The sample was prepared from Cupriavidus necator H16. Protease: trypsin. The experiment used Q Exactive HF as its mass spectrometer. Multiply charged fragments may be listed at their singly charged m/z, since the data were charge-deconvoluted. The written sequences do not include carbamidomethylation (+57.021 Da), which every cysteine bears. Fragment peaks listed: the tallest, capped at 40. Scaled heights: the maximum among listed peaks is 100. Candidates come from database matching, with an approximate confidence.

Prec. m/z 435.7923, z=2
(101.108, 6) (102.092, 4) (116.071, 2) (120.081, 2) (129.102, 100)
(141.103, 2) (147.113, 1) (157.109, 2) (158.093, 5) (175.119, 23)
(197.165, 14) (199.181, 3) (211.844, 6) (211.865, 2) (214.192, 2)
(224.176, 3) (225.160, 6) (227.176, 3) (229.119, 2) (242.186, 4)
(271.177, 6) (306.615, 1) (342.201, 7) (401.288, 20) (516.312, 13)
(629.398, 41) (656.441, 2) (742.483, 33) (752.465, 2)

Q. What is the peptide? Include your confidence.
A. KLLDILR - 0.99

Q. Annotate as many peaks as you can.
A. 101.108 a1, 157.109 y1-H2O, 158.093 y1-NH3, 175.119 y1, 199.181 int. LL-CO, 214.192 a2, 224.176 b2-H2O, 225.160 b2-NH3, 227.176 int. LL, 229.119 int. LD, 242.186 b2, 271.177 y2-NH3, 342.201 int. LLD, 401.288 y3, 516.312 y4, 629.398 y5, 742.483 y6